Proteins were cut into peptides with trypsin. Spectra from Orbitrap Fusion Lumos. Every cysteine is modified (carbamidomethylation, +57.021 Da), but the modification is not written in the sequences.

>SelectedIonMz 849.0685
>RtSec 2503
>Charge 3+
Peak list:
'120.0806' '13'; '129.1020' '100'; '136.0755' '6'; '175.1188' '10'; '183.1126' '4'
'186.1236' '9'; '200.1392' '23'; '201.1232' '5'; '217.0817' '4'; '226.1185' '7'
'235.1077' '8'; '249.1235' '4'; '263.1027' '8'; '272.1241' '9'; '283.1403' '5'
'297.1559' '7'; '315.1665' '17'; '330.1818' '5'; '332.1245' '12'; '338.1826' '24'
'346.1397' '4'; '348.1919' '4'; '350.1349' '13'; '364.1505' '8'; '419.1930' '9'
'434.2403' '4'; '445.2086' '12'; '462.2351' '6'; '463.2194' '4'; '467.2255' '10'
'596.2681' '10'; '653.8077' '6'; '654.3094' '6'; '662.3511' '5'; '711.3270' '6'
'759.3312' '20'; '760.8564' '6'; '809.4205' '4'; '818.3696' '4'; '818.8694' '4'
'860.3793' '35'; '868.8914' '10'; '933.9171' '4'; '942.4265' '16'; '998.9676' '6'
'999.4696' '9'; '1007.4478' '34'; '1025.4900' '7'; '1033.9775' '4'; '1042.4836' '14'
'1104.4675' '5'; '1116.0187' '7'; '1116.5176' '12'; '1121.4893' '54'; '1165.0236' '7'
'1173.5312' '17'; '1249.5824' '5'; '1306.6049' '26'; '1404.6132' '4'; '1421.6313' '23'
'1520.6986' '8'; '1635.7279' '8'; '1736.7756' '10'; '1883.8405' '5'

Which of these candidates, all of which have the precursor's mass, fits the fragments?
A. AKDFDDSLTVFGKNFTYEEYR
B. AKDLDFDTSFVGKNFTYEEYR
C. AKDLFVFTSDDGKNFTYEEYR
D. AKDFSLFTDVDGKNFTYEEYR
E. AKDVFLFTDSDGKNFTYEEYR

(D)

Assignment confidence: confident
Peak labels: 175.12 [y1 +R]; 338.18 [y2 +Y]; 467.23 [y3 +E]; 596.27 [y4 +E]; 759.33 [y5 +Y]; 860.38 [y6 +T]; 1007.45 [y7 +F]; 1121.49 [y8 +N]; 1249.58 [y9 +K]; 1306.60 [y10 +G]; 653.81 [y10^2+]; 1421.63 [y11 +D]; 711.33 [y11^2+]; 1520.70 [y12 +V]; 760.86 [y12^2+]; 1635.73 [y13 +D]; 818.37 [y13^2+]; 1736.78 [y14 +T]; 868.89 [y14^2+]; 1883.84 [y15 +F]; 942.43 [y15^2+]; 998.97 [y16^2+ +L]; 1042.48 [y17^2+ +S]; 1116.02 [y18^2+ +F]; 1173.53 [y19^2+ +D]; 200.14 [b2 +AK]; 315.17 [b3 +D]; 462.24 [b4 +F]; 662.35 [b6 +SL]; 809.42 [b7 +F]; 1025.49 [b9 +TD]; 1104.47 [y8-17]; 1404.61 [y11-17]; 933.92 [y15-17^2+]; 1033.98 [y17-17^2+]; 1165.02 [y19-17^2+]; 183.11 [b2-17]; 297.16 [b3-18]; 445.21 [b4-17]; 434.24 [a4]; 186.12 [internal GK]; 201.12 [internal SL]; 217.08 [internal TD]; 235.11 [internal FS]; 249.12 [internal FT]; 263.10 [internal DF]; 272.12 [internal VDG]; 330.18 [internal FSL-18]; 332.12 [internal DFS-18]; 346.14 [internal FTD-18]; 348.19 [internal FSL]; 350.13 [internal DFS]; 364.15 [internal FTD]; 463.22 [internal DFSL]; 120.08 [F immonium]; 136.08 [Y immonium]; 654.31 [y10^2+ iso1]; 818.87 [y13^2+ iso1]; 999.47 [y16^2+ iso1]; 1116.52 [y18^2+ iso1]